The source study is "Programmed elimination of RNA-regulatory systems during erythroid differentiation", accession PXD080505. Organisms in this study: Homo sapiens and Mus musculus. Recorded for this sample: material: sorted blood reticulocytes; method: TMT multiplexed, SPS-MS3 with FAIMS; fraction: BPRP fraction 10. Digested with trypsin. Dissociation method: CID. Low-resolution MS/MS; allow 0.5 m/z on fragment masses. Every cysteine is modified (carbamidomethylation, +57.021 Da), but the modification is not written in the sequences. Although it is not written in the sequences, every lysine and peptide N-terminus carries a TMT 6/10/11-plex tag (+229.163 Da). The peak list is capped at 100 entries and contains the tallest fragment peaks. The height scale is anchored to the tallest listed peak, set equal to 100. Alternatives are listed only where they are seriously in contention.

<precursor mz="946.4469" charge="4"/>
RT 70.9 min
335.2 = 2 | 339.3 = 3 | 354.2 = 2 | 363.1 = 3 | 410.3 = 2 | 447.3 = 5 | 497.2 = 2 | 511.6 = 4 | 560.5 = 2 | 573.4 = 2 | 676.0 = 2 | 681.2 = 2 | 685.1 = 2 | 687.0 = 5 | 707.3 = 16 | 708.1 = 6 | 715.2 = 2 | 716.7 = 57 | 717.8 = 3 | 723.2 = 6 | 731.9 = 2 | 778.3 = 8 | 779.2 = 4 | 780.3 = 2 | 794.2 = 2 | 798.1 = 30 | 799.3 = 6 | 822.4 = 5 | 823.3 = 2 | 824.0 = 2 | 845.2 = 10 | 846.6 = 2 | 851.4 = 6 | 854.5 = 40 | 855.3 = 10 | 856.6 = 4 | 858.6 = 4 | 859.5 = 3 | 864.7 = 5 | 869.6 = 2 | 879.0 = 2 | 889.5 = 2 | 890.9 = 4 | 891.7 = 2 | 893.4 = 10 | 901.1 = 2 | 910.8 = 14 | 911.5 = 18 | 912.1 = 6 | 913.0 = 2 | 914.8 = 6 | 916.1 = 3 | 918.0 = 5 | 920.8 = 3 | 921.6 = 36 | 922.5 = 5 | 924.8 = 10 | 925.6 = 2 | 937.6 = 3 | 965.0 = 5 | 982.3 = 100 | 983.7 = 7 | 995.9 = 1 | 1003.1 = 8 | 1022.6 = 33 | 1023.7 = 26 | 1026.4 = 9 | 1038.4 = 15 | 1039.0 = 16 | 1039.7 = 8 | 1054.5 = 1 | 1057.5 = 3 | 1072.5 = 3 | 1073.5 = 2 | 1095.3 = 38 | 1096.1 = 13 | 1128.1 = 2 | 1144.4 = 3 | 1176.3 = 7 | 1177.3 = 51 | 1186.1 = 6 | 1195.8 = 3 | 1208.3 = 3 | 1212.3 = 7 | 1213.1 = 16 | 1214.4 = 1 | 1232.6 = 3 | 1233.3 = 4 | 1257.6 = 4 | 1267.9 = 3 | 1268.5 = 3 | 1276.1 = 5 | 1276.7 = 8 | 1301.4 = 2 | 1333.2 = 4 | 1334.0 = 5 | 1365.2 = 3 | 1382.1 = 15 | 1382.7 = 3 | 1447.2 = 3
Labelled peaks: y2 at 335.2, y5 at 707.3, y5 iso1 at 708.1, b11++ at 716.7, b4 at 723.2, y6 at 778.3, y6 iso1 at 779.2, b12++ at 798.1, b5 at 822.4, b5 iso1 at 823.3, b13++ at 854.5, b6 at 893.4, y16-H2O++ or y16-NH3++ at 924.8, y17++ at 982.3, b16++ at 1003.1, b7 at 1022.6, b7 iso1 at 1023.7, y18++ at 1038.4, y19++ at 1095.3, b9 at 1232.6, y22++ at 1276.1, b23++ at 1365.2
Suggested sequence: NSEYVAEPIQAYIIPSGDAHQSEYIAPCDCR, probability 0.99
Backbone bonds with an ion: 14 of 30
Protein match: Xaa-Pro aminopeptidase 1 (Xpnpep1, Q6P1B1)
Location: 19-49
Organism: Mus musculus
Neutral mass: 3781.758 Da
Residues whose order the peaks leave open: N1-Y4, P8-I9, Q10-A11, P15-S16, G17-E23, Y24-I25, P27-D29, C30-R31